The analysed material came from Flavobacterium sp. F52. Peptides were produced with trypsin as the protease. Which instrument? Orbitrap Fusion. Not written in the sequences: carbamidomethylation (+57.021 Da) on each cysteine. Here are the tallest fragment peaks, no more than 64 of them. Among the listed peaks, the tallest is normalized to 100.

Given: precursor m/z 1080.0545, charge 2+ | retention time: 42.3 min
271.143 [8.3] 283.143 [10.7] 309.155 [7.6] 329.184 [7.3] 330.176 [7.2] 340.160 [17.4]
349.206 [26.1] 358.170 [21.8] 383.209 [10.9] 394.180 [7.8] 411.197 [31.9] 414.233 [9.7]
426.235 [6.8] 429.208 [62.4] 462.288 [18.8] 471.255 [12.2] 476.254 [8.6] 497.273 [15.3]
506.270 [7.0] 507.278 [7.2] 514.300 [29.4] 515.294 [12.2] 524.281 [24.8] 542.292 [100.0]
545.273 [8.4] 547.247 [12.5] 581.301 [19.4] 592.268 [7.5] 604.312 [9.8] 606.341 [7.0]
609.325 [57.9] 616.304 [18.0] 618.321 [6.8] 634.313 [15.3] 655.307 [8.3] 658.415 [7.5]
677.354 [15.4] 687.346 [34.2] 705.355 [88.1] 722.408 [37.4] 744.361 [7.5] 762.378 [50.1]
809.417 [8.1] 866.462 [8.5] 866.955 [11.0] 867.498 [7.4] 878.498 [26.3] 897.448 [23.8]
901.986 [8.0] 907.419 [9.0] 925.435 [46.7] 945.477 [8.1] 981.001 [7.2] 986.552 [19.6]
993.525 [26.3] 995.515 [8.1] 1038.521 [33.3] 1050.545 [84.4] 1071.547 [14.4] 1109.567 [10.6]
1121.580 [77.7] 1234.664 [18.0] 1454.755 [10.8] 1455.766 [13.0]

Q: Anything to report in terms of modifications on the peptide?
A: Yes, list deamidation on N14 and oxidation on M18.

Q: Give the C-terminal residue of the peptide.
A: K, that is, lysine.

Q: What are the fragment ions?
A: 271.143 [b4] | 330.176 [a5] | 340.160 [b5-H2O] | 349.206 [y3] | 358.170 [b5] | 411.197 [b6-H2O] | 429.208 [b6] | 462.288 [y4] | 514.300 [a7] | 524.281 [b7-H2O] | 542.292 [b7] | 609.325 [y5] | 658.415 [y6-CH4SO] | 687.346 [b8-H2O] | 705.355 [b8] | 722.408 [y6] | 744.361 [b9-H2O] | 762.378 [b9] | 809.417 [y15^2] | 878.498 [y8] | 897.448 [a10] | 907.419 [b10-H2O] | 925.435 [b10] | 986.552 [y10-CH4SO] | 993.525 [y9] | 1038.521 [b11] | 1050.545 [y10] | 1071.547 [p-NH3^2] | 1109.567 [b12] | 1121.580 [y11] | 1234.664 [y12] | 1454.755 [y14] | 1455.766 [y14 M+1]

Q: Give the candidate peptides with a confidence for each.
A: GAAASALYGYLAGN(deam)GVLM(ox)ITTK
Certainty: very high, 99%
Not ruled out: -

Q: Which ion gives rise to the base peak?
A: The peak at m/z 542.292 is the ion b7, which here means the first 7 residues (GAAASAL), charge 1+.

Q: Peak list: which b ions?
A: b4, b5, b6, b7, b8, b9, b10, b11 and b12.